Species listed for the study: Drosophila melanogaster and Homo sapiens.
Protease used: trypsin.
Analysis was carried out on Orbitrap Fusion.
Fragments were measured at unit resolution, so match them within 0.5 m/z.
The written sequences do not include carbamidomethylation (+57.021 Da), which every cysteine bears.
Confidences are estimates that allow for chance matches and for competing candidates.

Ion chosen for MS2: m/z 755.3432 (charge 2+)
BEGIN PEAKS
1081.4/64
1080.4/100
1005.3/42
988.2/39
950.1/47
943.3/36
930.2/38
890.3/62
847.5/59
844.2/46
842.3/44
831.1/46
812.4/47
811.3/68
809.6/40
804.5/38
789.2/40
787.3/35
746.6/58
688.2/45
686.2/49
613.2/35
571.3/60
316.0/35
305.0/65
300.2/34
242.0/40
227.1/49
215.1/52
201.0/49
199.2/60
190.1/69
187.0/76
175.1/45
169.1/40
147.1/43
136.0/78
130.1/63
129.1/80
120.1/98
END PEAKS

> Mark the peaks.
120.1	imm F
129.1	y1-18
147.1	y1
190.1	b1
242.0	y2-18
305.0	b2
571.3	y5
686.2	y6
746.6	precursor-18^2
890.3	y8
1005.3	y9

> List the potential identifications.
(ac)-M(ox)DAEDGFDPTLLK
Confidence: secure, 99%

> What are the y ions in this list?
y1, y5, y6, y8 and y9.